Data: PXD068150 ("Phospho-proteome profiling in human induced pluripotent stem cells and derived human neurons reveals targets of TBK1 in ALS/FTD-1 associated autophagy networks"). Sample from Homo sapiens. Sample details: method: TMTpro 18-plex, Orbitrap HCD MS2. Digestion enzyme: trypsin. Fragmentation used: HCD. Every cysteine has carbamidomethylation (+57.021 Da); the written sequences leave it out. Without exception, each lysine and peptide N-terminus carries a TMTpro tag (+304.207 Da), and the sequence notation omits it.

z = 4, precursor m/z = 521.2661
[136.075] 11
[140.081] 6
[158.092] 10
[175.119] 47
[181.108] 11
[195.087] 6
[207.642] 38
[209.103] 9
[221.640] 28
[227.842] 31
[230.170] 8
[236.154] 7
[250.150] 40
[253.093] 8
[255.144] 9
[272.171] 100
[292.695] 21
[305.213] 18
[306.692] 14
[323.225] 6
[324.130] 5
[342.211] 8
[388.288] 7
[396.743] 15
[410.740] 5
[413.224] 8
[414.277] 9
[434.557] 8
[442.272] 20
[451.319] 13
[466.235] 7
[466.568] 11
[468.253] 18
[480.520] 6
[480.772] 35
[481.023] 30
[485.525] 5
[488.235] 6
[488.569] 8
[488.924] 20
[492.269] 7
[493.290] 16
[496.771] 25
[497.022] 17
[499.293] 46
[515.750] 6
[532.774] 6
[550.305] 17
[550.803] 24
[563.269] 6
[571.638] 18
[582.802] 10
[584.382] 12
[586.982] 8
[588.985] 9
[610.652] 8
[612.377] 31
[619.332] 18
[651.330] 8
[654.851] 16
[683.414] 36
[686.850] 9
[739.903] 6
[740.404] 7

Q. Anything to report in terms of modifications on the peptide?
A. Reportable modification: yes; oxidation on M8 and phosphorylation on S10.

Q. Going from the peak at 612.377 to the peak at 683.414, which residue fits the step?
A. Between the peaks lies a gap of 71.037, matching alanine (A), for which the residue mass is 71.037.

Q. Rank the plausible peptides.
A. HGLAHDEM[+15.9949]KS[+79.9663]PR, 99%

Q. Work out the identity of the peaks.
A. 175.119 is y1; 272.171 is y2; 442.272 is b1; 221.640 is b1^2+; 499.293 is b2; 250.150 is b2^2+; 612.377 is b3; 306.692 is b3^2+; 683.414 is b4; 342.211 is b4^2+; 410.740 is b5^2+; 468.253 is b6^2+; 532.774 is b7^2+; 158.092 is y1-NH3; 255.144 is y2-NH3; 582.802 is y7-H3PO4^2+; 651.330 is y8-H3PO4^2+; 686.850 is y9-H3PO4^2+; 414.277 is a1; 584.382 is a3; 496.771 is prec-H3PO4^4+; 181.108 is internal-AH-CO; 209.103 is internal-AH; 253.093 is internal-HD; 324.130 is internal-AHD; 305.213 is cleaved tag; 497.022 is prec-H3PO4^4+ iso1

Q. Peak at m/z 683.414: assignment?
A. Assignment for m/z 683.414: b4, i.e. the first 4 residues (HGLA), charge 1+.

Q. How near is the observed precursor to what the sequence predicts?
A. The error is -1.0 ppm relative to the theoretical m/z of 521.2666.